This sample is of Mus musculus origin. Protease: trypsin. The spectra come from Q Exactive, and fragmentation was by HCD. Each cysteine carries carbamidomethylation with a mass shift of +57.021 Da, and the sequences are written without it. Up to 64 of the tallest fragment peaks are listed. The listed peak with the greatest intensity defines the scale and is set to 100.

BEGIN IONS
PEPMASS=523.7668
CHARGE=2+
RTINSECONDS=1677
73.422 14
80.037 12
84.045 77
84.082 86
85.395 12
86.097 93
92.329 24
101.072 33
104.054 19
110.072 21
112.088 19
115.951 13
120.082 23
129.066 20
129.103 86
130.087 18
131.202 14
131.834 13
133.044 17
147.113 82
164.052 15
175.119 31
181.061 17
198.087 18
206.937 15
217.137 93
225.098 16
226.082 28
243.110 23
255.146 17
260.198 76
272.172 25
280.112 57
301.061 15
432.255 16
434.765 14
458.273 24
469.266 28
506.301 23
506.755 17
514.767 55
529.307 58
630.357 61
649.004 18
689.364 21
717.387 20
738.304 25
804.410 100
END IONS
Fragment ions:
175.12 → y1 +R
272.17 → y2 +P
458.27 → y4 +SV
529.31 → y5 +A
630.36 → y6 +T
717.39 → y7 +S
804.41 → y8 +S
243.11 → b2 +QN
255.15 → y2-NH3
225.10 → b2-H2O
226.08 → b2-NH3
101.07 → a1
514.77 → precursor-H2O^2
84.05 → imm(Q-NH3)
112.09 → imm(R-NH3)
Match: QNSSTASVPR
Probability correct: 99%
Could also be: none
Chemical formula: C41H71N15O17 | Theoretical neutral mass: 1045.5152 Da | Cleavages seen: 7 of 9 | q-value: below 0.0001 | From protein: Ring finger 223 (Rnf223, A0A1B0GR81) | Protein positions: 17-26 | Protein's organism: Mus musculus | Residues the ladder does not order: Q1-N2, S7-V8